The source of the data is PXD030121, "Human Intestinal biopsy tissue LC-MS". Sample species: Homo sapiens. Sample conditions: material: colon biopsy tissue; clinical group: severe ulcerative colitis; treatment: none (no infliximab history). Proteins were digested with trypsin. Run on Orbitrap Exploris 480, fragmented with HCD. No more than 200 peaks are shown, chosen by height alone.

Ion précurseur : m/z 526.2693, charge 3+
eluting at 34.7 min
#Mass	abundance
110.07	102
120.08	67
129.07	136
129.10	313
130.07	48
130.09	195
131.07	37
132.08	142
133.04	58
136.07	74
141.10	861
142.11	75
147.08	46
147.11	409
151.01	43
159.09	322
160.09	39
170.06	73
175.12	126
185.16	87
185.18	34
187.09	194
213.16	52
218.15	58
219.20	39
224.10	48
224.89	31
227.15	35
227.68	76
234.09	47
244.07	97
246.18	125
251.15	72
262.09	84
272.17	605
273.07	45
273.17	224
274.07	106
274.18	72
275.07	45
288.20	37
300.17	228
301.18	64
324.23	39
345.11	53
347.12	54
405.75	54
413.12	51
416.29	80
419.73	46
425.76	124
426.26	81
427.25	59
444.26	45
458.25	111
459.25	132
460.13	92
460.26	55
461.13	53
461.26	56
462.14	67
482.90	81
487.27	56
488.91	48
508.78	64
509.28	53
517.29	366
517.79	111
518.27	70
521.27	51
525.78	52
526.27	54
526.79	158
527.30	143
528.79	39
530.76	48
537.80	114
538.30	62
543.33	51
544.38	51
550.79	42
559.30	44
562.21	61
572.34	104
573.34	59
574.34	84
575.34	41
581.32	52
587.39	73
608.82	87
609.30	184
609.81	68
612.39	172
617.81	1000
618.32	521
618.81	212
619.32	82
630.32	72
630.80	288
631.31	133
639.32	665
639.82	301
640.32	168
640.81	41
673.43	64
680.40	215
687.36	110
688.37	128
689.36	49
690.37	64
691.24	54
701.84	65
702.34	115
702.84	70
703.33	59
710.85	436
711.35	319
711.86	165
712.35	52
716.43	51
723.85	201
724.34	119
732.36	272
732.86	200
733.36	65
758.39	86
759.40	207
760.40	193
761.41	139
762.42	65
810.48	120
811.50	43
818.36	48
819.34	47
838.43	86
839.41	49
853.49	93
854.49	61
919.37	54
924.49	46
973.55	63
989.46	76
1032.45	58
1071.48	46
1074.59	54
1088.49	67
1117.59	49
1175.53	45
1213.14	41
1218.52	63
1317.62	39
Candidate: LWC[Carbamidomethyl]TYHEK[Carbamyl]GLVK
Conf.: possible
Competing matches: [Carbamyl]-LWC[Carbamidomethyl]TYHEKGLVK (unlikely)
The peaks do not settle the modification site.
Peak labels for the first candidate:
- y1+ +K, 147.11
- y2+ +V, 246.18
- y4+ +GL, 416.29
- y5+ +K[Carbamyl], 587.39
- y6+ +E, 716.43
- y7+ +H, 853.49
- y7++, 427.25
- y8++ +Y, 508.78
- y9+ +T, 1117.59
- y9++, 559.30
- y10++ +C[Carbamidomethyl], 639.32
- y11++ +W, 732.36
- b2+ +LW, 300.17
- b9+, 1218.52
- y1-H2O+, 129.10
- y1-NH3+, 130.09
- y9-NH3++, 550.79
- y10-H2O++, 630.32
- y10-NH3++, 630.80
- y11-NH3++, 723.85
- a2+, 272.17
- prec+++, 526.27
- internal C[Carbamidomethyl]TYH, 562.21
- immonium H, 110.07
- immonium C(cam), 133.04
- immonium Y, 136.07
- immonium W, 159.09
- immonium W iso1, 160.09
- a2+ iso1, 273.17
- a2+ iso2, 274.18
- y10-NH3++ iso1, 631.31
- y10++ iso1, 639.82
- y10++ iso2, 640.32
- y10++ iso3, 640.81
- y11++ iso1, 732.86
- y11++ iso2, 733.36
- y7+ iso1, 854.49